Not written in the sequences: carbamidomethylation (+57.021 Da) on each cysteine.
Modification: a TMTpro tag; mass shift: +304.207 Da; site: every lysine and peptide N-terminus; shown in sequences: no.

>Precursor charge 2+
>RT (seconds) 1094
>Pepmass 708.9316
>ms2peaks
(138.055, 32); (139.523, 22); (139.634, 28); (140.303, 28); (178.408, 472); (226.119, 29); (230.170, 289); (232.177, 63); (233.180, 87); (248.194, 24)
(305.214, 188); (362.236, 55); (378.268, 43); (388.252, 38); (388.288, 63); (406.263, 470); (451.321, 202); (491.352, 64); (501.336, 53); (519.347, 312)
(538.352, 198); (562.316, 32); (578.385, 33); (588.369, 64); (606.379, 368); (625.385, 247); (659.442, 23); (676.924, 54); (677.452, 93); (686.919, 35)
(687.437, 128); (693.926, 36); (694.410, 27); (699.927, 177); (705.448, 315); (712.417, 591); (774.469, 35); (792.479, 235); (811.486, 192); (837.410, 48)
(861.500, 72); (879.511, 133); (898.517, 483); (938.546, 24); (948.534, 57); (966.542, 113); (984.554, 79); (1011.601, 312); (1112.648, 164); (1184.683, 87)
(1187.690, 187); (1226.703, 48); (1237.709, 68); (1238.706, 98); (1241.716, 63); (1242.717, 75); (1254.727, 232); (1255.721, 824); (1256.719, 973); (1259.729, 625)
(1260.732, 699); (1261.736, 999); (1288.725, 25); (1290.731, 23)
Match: TISVSSSK, probability 99%
Chemical formula: C49[13C]14H111N11[15N]4O20
Error: +0.4 ppm
Share of listed intensity explained: 44%
Bond coverage: 7 of 7
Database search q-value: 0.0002
Species: Homo sapiens
Observed mass: 1415.849 Da
Order taken from the database: none
Assignments: y1 +K (451.321), y2 +S (538.352), y3 +S (625.385), y4 +S (712.417), y5 +V (811.486), y6 +S (898.517), y7 +I (1011.601), b1 +T (406.263), b2 +I (519.347), b3 +S (606.379), b4 +V (705.448), b5 +S (792.479), b6 +S (879.511), b7 +S (966.542), y4-H2O (694.410), b2-H2O (501.336), b3-H2O (588.369), b4-H2O (687.437), b5-H2O (774.469), b6-H2O (861.500), b7-H2O (948.534), a1 (378.268), a2 (491.352), a3 (578.385), a4 (677.452), a7 (938.546), parent-H2O 2+ (699.927), cleaved tag (305.214)

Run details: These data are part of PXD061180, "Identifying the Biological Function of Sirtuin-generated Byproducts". The sample derives from Homo sapiens. Sample conditions: strain: HCT116; material: cell lysate; extract: soluble fraction after 48-58 °C heat gradient; multiplexed treatments: water control, O-acetyl-ADP-ribose, ADP-ribose, nicotinamide, NAD, AMP (1 mM each). Digestion enzyme: trypsin. Mass spectrometer: Orbitrap Fusion Lumos. Fragmentation method: HCD.